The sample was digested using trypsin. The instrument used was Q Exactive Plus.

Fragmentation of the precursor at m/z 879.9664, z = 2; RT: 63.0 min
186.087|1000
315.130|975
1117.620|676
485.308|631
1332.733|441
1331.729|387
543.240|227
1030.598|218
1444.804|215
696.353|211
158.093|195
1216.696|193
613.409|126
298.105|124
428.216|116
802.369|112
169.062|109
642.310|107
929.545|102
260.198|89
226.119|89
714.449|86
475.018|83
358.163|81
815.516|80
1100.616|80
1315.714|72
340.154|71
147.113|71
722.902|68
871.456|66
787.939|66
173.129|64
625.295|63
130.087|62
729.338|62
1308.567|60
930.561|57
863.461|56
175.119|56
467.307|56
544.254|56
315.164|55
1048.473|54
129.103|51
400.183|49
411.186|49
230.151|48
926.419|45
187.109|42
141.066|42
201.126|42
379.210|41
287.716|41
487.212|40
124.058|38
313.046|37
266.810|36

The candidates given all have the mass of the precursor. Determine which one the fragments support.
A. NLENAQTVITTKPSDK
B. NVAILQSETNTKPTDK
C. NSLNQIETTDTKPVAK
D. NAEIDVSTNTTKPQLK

Answer D: NAEIDVSTNTTKPQLK. In terms of matched b and y ions, the counts are 1 for A, 1 for B, 2 for C and 18 for D.

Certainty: confident
Assigned peaks:
* 186.087 = b2
* 315.130 = b3
* 1117.620 = y10
* 485.308 = y4
* 1332.733 = y12 13C
* 1331.729 = y12
* 543.240 = b5
* 1030.598 = y9
* 1444.804 = y13
* 158.093 = a2
* 1216.696 = y11
* 613.409 = y5
* 298.105 = b3-NH3
* 428.216 = b4
* 169.062 = b2-NH3
* 642.310 = b6
* 929.545 = y8
* 260.198 = y2
* 226.119 = int PQ
* 714.449 = y6
* 358.163 = int EID
* 340.154 = int EID-H2O
* 147.113 = y1
* 722.902 = y13(2+)
* 871.456 = p-NH3(2+)
* 625.295 = b6-NH3
* 130.087 = y1-NH3
* 729.338 = b7
* 129.103 = y1-H2O
* 411.186 = b4-NH3
* 230.151 = int TK
* 926.419 = b9-H2O
* 187.109 = int VS